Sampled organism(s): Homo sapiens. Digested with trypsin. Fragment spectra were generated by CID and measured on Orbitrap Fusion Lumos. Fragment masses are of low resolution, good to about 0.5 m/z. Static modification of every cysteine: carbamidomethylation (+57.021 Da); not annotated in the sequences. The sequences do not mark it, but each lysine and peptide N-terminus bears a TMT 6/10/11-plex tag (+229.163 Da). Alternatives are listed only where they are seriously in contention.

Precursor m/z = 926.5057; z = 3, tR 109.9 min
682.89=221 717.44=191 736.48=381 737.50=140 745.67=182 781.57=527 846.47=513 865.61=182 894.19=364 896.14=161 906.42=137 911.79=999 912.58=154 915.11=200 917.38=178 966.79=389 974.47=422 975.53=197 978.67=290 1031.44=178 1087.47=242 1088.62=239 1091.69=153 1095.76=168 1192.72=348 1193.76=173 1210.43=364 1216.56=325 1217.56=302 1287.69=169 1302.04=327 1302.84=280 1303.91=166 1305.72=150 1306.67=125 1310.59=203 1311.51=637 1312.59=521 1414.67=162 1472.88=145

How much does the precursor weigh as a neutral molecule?
Taking the proton mass 1.00728 off the m/z and then multiplying by 3 gives 2776.495 Da.

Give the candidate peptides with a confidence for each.
ETQEEAGIEAGQLTIIEGFKR
Conf.: 99%

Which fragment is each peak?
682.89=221 [?] 717.44=191 [b4 or y10²⁺] 736.48=381 [y4] 737.50=140 [y4+i] 745.67=182 [?] 781.57=527 [y12²⁺] 846.47=513 [b5 or y13²⁺] 865.61=182 [y5] 894.19=364 [?] 896.14=161 [?] 906.42=137 [?] 911.79=999 [?] 912.58=154 [?] 915.11=200 [?] 917.38=178 [b6] 966.79=389 [y16²⁺] 974.47=422 [b7] 975.53=197 [b7+i] 978.67=290 [y6] 1031.44=178 [y17²⁺] 1087.47=242 [b8] 1088.62=239 [?] 1091.69=153 [y7] 1095.76=168 [y18²⁺] 1192.72=348 [y8] 1193.76=173 [y8+i] 1210.43=364 [y20²⁺] 1216.56=325 [b9] 1217.56=302 [b9+i] 1287.69=169 [b10] 1302.04=327 [b20²⁺] 1302.84=280 [?] 1303.91=166 [?] 1305.72=150 [y9] 1306.67=125 [y9+i] 1310.59=203 [?] 1311.51=637 [?] 1312.59=521 [?] 1414.67=162 [?] 1472.88=145 [b12 or y11-H2O]

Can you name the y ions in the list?
y4, y5, y6, y7, y8, y9, y12, y16, y17, y18 and y20.

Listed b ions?
b6, b7, b8, b9, b10 and b20.

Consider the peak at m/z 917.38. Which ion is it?
The ion observed at m/z 917.38 is b6. It represents the first 6 residues (ETQEEA), charge 1+.